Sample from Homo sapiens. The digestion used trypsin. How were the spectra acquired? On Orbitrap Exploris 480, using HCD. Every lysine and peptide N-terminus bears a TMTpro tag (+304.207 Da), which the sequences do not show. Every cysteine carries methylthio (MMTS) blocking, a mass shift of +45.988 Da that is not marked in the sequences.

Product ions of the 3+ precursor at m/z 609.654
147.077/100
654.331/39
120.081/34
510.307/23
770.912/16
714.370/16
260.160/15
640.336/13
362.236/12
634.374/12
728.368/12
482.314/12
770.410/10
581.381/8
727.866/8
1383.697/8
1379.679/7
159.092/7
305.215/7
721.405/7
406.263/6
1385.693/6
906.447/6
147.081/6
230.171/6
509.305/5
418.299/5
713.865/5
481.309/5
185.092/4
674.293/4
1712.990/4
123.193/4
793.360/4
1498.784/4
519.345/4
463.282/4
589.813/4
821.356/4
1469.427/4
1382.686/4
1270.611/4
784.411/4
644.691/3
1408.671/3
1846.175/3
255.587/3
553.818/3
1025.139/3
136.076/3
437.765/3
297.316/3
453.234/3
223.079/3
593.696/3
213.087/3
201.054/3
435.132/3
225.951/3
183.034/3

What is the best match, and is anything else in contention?
TLDSWRDEFLIQ 99%

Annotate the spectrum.
147.077: y1 +Q | 260.160: y2 +I | 406.263: b1 +T | 519.345: b2 +L | 634.374: b3 +D | 721.405: b4 +S | 589.813: b7^2 +WRD | 654.331: b8^2 +E | 727.866: b9^2 +F | 784.411: b10^2 +L | 120.081: immonium F | 159.092: immonium W | 305.215: whole tag | 728.368: b9^2 13C

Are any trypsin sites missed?
The enzyme failed to cut after R6, giving a count of 1.

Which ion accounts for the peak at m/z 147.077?
The ion y1 accounts for m/z 147.077: the last residue (Q), charge 1+.